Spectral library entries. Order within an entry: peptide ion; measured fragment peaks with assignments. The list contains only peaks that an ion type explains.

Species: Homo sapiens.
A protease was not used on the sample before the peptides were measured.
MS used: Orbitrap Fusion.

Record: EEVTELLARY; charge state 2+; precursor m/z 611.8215
102.054;0.04 a1
173.129;0.02 internal-VT-28
183.113;0.04 internal-VT-18
201.124;0.05 internal-VT
231.098;0.27 a2
241.082;0.13 b2-18
259.093;0.24 b2
321.156;0.04 y2-17
338.183;0.06 y2
340.151;0.05 b3-18
344.182;0.05 internal-TEL
392.194;0.02 y3-17
409.220;0.18 y3
441.199;0.09 b4-18
454.315;0.02 internal-LLAR
522.304;0.34 y4
635.389;0.55 y5
746.422;0.06 y6-18
764.430;0.49 y6
847.471;0.03 y7-18
865.478;1.00 y7
964.548;0.44 y8
1093.593;0.02 y9
ID confidence: confident

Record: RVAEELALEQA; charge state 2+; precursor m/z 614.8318
102.055;0.07 imm E
185.129;0.02 internal-LA
200.103;0.17 y2-18
201.087;0.18 y2-17
215.139;0.03 internal-EL-28
218.114;0.07 y2
240.098;0.13 internal-EQ-18
243.134;0.05 internal-EL
258.109;0.02 internal-EQ
329.146;0.02 y3-18
330.130;0.04 y3-17
349.695;0.03 b6^2+
385.215;0.03 b7^2+
456.258;0.04 b4
557.305;0.02 a5
568.272;0.02 b5-17
585.301;0.23 b5
670.390;0.07 a6
681.355;0.02 b6-17
698.384;0.32 b6
741.427;0.27 a7
752.396;0.05 b7-17
769.421;1.00 b7
854.510;0.47 a8
882.506;0.54 b8
983.554;0.35 a9
994.525;0.02 b9-17
1011.549;0.57 b9
ID confidence: confident

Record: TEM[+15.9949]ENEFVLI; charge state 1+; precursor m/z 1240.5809
231.098;0.22 b2
378.134;0.40 b3
391.129;0.70 internal-M[+15.9949]EN
391.162;0.67 internal-NEF
507.176;0.44 b4
520.172;0.70 internal-EM[+15.9949]EN
557.223;0.24 b5-64
604.190;0.40 b5-17
621.218;0.35 b5
686.264;0.62 b6-64
732.253;0.42 b6-18
733.239;0.54 b6-17
750.263;1.00 b6
833.333;0.25 b7-64
879.319;0.20 b7-18
880.301;0.21 b7-17
897.337;0.24 b7
932.402;0.22 b8-64
ID confidence: confident

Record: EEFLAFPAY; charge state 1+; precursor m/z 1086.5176
253.119;0.12 y2
259.093;0.68 b2
316.166;0.11 internal-AFP
332.197;0.14 internal-FLA
350.172;0.94 y3
406.161;1.00 b3
491.250;0.10 a4
497.240;0.30 y4
501.235;0.15 b4-18
519.247;0.16 b4
ID confidence: confident

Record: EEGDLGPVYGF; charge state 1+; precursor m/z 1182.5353
166.087;0.28 y1
223.108;0.13 y2
254.150;0.97 internal-GPV
302.097;0.12 internal-EGD
316.115;0.14 b3
360.193;0.43 internal-PVY
386.172;0.92 y3
417.214;0.44 internal-GPVY
526.217;0.32 b5-18
582.294;0.59 y5
583.238;1.00 b6-18
639.317;0.19 y6
680.294;0.15 b7-18
779.361;0.32 b8-18
797.371;0.18 b8
ID confidence: confident